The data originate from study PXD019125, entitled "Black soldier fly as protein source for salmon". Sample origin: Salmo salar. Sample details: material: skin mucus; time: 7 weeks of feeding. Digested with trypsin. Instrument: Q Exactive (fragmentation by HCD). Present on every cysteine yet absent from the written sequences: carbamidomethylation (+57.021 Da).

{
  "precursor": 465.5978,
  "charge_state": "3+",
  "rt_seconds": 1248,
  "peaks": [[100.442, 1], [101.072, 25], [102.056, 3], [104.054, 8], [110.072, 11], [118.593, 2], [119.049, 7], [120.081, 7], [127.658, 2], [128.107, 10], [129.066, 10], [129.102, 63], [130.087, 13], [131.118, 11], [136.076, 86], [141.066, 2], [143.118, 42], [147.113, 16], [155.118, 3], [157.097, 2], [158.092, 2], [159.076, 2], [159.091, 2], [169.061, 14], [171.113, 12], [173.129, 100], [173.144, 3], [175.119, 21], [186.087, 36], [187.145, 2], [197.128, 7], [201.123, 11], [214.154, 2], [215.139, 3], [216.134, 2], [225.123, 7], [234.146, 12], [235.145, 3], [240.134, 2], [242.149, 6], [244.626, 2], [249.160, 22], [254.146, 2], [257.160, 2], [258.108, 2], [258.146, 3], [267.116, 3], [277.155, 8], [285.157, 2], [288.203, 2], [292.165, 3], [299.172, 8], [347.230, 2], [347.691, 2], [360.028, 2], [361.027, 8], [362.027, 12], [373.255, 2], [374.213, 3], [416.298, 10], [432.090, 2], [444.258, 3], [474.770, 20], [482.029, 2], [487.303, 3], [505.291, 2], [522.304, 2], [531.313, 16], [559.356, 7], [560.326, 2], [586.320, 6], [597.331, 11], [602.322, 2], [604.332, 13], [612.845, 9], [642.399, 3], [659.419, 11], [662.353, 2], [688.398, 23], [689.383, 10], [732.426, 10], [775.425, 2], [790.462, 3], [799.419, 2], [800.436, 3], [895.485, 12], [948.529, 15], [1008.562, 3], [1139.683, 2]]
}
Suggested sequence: AVYLGTMKDKIR 95%
Theoretical neutral mass: 1393.7752 Da; Mass error: -2.6 ppm; Matched intensity: 32%; Bonds covered: 8 of 11; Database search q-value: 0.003; From protein: Envoplakin (LOC106564908, A0A1S3L7U5); Protein positions: 476-487; Taxon: Salmo salar
Peak identities: y(1) +R 175.119, y(2) +I 288.203, y(3) +K 416.298, y(5) +KD 659.419, y(6) +M 790.462, y(8) +GT 948.529, y(8) 2+ 474.770, y(9) 2+ +L 531.313, y(10) 2+ +Y 612.845, b(2) +AV 171.113, y(1)-NH3 158.092, y(4)-H2O 2+ 257.160, y(5)-NH3 642.399, y(9)-H2O 2+ 522.304, y(10)-NH3 2+ 604.332, b(11)-NH3 2+ 602.322, a(2) 143.118, M immonium 104.054, Y immonium 136.076
Likely also present: TVGQLYKEQLSK [z=3] - y(1) 147.113, b(2) 201.123, y(2) 234.146, b(3) 258.146, y(3) 347.230, b(6) 662.353, y(6) 732.426, y(7) 895.485